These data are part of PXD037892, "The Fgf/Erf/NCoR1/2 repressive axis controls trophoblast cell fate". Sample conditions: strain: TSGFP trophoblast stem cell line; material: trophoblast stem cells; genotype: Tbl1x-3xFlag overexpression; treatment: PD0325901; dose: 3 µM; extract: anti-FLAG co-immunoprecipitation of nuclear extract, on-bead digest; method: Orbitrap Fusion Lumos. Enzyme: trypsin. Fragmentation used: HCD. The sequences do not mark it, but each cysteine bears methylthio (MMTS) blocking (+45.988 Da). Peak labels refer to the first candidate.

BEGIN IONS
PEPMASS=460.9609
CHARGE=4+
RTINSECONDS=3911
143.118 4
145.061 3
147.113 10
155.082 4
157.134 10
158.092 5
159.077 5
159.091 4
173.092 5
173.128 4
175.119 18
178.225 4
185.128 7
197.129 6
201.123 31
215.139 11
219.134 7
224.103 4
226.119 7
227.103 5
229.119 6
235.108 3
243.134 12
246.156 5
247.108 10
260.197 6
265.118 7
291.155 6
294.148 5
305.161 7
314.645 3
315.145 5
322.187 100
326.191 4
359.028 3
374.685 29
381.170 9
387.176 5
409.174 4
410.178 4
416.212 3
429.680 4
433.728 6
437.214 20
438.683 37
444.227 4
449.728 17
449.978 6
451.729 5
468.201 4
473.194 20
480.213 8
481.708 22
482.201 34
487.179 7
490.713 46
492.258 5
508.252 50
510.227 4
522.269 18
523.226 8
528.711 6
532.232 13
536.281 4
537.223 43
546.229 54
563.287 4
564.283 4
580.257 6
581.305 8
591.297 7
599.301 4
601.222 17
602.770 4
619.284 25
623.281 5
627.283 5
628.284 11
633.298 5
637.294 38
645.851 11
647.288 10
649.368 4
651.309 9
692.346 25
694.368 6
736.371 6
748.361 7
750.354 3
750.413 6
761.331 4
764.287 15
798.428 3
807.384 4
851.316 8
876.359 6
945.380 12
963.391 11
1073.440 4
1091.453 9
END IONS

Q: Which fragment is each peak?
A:
175.119 → y1
322.187 → y2
437.214 → y3
508.252 → y4
637.294 → y5
145.061 → b2
510.227 → b5
647.288 → b6
761.331 → b7
381.170 → b7++
876.359 → b8
438.683 → b8++
963.391 → b9
482.201 → b9++
1091.453 → b10
546.229 → b10++
602.770 → b11++
158.092 → y1-NH3
305.161 → y2-NH3
619.284 → y5-H2O
315.145 → b6-H2O++
429.680 → b8-H2O++
945.380 → b9-H2O
473.194 → b9-H2O++
1073.440 → b10-H2O
537.223 → b10-H2O++
215.139 → internal-IE-CO
243.134 → internal-IE

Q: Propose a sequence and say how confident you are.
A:
1. SGDHLHNDSQIEADFR 99%

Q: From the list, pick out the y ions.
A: y1, y2, y3, y4 and y5.

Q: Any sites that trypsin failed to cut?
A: No.